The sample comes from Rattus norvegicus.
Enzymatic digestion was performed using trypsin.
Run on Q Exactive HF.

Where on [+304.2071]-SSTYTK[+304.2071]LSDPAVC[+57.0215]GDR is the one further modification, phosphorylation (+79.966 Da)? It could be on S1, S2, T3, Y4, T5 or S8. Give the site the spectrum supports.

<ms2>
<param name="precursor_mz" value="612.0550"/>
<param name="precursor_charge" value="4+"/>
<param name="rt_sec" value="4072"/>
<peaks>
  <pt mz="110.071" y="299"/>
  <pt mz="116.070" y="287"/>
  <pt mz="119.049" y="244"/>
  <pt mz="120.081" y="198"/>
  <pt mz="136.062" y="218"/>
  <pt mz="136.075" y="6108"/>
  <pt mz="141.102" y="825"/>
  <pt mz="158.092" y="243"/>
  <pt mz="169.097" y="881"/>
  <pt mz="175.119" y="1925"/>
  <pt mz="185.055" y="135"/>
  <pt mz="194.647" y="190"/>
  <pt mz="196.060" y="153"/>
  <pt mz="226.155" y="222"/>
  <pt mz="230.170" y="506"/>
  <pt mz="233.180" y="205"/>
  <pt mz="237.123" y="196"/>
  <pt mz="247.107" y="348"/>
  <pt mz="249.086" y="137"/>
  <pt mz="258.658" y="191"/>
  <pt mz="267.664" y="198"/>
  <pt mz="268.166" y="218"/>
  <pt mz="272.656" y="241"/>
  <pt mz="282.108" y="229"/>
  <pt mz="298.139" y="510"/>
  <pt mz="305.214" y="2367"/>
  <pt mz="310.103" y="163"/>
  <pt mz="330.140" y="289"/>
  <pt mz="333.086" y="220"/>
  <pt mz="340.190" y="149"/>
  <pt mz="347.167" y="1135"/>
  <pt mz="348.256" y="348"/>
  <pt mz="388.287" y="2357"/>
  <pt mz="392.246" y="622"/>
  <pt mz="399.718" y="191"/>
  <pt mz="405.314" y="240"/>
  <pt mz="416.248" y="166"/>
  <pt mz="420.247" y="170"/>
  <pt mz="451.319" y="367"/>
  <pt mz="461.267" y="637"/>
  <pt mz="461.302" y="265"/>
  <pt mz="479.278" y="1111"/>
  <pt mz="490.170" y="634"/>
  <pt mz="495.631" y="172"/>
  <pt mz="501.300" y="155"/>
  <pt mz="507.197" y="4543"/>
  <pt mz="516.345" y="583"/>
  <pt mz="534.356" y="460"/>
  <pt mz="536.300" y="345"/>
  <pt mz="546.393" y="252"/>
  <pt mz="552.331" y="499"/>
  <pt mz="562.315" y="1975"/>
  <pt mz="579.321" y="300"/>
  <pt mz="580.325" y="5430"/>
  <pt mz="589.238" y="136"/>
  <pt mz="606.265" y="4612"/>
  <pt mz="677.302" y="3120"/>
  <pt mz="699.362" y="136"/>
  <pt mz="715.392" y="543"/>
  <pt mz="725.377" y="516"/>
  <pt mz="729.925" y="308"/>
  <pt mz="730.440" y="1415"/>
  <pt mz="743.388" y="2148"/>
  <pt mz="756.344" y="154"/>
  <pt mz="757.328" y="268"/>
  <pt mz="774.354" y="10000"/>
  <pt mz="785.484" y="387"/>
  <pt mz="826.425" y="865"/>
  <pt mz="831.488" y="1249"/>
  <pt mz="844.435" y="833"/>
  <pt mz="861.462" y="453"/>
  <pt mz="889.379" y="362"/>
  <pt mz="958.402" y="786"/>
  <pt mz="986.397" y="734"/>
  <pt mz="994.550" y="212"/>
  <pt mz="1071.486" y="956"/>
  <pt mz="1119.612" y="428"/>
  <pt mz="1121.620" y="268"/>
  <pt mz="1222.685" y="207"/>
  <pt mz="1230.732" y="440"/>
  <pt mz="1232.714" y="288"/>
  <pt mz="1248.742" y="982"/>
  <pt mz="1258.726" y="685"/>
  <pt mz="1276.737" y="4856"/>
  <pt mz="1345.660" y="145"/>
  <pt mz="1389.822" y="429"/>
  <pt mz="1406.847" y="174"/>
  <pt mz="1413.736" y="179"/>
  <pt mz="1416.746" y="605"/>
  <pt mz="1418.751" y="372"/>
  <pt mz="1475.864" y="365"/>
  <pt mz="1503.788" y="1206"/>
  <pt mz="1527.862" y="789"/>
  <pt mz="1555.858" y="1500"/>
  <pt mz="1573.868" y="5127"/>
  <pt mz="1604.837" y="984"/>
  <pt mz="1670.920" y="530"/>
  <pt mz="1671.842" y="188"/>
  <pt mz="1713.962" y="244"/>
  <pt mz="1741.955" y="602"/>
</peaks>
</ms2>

S8 is the site: [+304.2071]-SSTYTK[+304.2071]LS[+79.9663]DPAVC[+57.0215]GDR. When tested against b5 at 844.435, b6 at 1276.737 and b7 at 1389.822, the placement at S8 holds and the placement at T5 does not. Putting the modification on S8 matches b4 at 743.388, b5 at 844.435 and b6 at 1276.737; putting it on Y4 does not. The fragment evidence, b3 at 580.325, b4 at 743.388 and b6 at 1276.737, agrees with S8 but not with T3.

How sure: secure, 99%
Annotated peaks:
- 774.354: y7
- 136.075: immonium Y
- 580.325: b3
- 1573.868: b9-H3PO4
- 1276.737: b6
- 606.265: y5
- 507.197: y4
- 677.302: y6
- 305.214: tag ion
- 743.388: b4
- 562.315: b3-H2O
- 175.119: y1
- 1503.788: y11-H3PO4
- 347.167: y3
- 479.278: b2
- 1604.837: y12-H3PO4
- 1248.742: a6
- 1071.486: y10-H3PO4
- 169.097: PA internal
- 826.425: b5-H2O
- 844.435: b5
- 141.102: PA-CO internal
- 958.402: y9-H3PO4
- 1258.726: b6-H2O
- 461.267: b2-H2O
- 490.170: y4-NH3
- 392.246: b1
- 1741.955: b11-H3PO4
- 516.345: TK[+304.2071]-H2O internal
- 715.392: a4
- 1670.920: b10-H3PO4
- 725.377: b4-H2O
- 552.331: a3
- 534.356: TK[+304.2071] internal
- 1389.822: b7
- 889.379: y8
- 729.925: b8-H3PO4++
- 330.140: y3-NH3
- 757.328: y7-NH3
- 546.393: K[+304.2071]L internal
- 158.092: y1-NH3
- 333.086: C[+57.0215]GD internal
- 268.166: PAV internal
- 1671.842: b9
- 756.344: y7-H2O
- 589.238: y5-NH3